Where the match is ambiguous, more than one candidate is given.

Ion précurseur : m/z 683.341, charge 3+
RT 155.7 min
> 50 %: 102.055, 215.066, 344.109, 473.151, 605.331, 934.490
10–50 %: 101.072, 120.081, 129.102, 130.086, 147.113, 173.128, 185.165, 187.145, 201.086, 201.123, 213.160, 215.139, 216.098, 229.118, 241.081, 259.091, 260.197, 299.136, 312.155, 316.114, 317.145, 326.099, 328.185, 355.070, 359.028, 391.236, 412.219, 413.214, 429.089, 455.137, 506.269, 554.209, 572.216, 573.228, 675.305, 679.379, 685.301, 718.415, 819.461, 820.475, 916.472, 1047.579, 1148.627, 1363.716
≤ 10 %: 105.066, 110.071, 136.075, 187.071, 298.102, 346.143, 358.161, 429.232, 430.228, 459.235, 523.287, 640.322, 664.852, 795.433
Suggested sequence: [Formyl]-DAEEVISQTIDTIVDMIK
Est. probability: 0.80
Runners-up: something unlisted (confidence 0.20)
Fragment matches:
imm. Q 101.072
imm. E 102.055
y1-H2O 129.102
y1-NH3 130.086
y1 147.113
int IS-CO 173.128
int VI-CO 185.165
a2 187.071
int TI-CO 187.145
int AE 201.086
int IS 201.123
int VI 213.160
b2 215.066
int TI 215.139
int SQ 216.098
int EV 229.118
int EE-H2O 241.081
int EE 259.091
y2 260.197
int SQT-H2O 299.136
a3 316.114
int SQT 317.145
b3-H2O 326.099
int IVD 328.185
b3 344.109
int VDM 346.143
int EEV 358.161
y3 391.236
int EVIS 429.232
int ISQT 430.228
b4-H2O 455.137
y8-NH3^2 459.235
b4 473.151
y4 506.269
b5-H2O 554.209
b5 572.216
y5 605.331
b6 685.301
y6 718.415
y7 819.461
y8-H2O 916.472
y8 934.490
y9 1047.579
y10 1148.627
y12 1363.716

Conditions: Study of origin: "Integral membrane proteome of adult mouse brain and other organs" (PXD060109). The sample derives from Mus musculus. Recorded for this sample: genotype: wild type; material: bladder; extract: integral membrane fraction (carbonate-extracted); time: adult. The digestion used trypsin.